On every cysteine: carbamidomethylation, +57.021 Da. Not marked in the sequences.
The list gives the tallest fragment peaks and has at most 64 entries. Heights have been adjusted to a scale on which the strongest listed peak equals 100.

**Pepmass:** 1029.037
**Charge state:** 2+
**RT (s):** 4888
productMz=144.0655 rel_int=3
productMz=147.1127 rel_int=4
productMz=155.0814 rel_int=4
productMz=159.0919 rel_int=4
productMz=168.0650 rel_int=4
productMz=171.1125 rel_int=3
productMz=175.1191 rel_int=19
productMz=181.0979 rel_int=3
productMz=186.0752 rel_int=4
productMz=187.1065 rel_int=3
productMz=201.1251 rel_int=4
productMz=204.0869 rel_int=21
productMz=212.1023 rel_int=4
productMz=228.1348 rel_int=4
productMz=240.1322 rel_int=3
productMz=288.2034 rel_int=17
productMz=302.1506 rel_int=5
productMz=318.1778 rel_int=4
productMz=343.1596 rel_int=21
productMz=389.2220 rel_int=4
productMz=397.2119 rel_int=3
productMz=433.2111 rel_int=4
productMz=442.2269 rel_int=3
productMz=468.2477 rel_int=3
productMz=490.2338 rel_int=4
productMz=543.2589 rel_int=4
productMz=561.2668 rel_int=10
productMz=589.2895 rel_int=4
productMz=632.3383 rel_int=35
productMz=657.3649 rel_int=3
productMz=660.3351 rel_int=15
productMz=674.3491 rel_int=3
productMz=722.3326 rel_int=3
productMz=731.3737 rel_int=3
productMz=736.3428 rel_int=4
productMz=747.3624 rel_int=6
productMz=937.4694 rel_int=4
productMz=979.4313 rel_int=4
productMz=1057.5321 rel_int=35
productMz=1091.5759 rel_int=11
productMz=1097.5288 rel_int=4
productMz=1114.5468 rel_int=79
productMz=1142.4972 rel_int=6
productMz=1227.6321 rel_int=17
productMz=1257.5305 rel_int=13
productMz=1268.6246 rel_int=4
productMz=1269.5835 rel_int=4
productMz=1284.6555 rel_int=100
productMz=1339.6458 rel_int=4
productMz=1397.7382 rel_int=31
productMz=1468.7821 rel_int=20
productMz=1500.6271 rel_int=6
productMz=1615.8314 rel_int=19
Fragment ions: y1 +R (175.12), y2 +L (288.20), y5 +SQE (632.34), y6 +D (747.36), y9 +PNV (1057.53), y10 +G (1114.55), y11 +I (1227.63), y12 +G (1284.66), y13 +I (1397.74), y14 +A (1468.78), y15 +F (1615.83), b3 +AGV (228.13), b4 +D (343.16), b5 +V (442.23), b6 +F (589.29), b7 +A (660.34), y10-NH3 (1097.53), internal GP (155.08), internal IG (171.11), internal PN (212.10), internal DVFA (433.21)
Matches:
* AGVDVFAIGIGPNVDSQELR | near certain
Modifications: none; Molecular formula: C90H145N25O30; Explained intensity: 73%; Cleavages seen: 13 of 19; Source protein: VWFA domain-containing protein (DPMN_108701, A0A9D4QMB7); Position in protein: 341-360; Precursor neutral mass: 2056.059 Da; Stretches of unproven order: A1-V3, P12-V14, S16-E18

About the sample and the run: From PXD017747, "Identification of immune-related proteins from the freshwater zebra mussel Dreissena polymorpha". In terms of species, the sample is from Dreissena polymorpha. The sample was digested using trypsin. The instrument used was Q Exactive HF.